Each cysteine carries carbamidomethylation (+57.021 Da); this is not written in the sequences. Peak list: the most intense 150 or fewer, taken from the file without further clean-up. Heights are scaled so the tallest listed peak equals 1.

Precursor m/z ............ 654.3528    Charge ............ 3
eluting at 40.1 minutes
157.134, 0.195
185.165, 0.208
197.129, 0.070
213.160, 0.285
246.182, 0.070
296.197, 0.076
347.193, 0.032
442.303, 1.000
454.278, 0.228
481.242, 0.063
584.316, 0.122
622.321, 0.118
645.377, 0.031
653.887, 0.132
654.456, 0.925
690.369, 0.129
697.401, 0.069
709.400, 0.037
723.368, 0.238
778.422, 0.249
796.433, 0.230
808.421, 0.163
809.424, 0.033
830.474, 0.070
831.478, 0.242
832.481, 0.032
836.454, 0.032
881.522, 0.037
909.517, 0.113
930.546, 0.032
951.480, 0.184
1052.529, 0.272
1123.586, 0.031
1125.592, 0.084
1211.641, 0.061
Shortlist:
#1 RVPTPTGSLTDLTFQAEK (99%)
Mods: none
Elemental formula: C86H141N23O29
Explained intensity: 31%
Bonds covered: 9 of 17
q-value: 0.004
Neutral mass: 1960.037 Da
Cleavage: one end was not made by the enzyme
Order not fixed by the main ion series: R1-T4, P5-G7, F14-Q15, A16-K18
Marked peaks:
ion	m/z
y3	347.193
b4	454.278
y5	622.321
b7	709.400
y6	723.368
b8-H2O	778.422
b8	796.433
y7	836.454
a9	881.522
b9	909.517
y8	951.480
y9	1052.529
b11	1125.592

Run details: Enzyme: trypsin. The measurements were made on Q Exactive HF.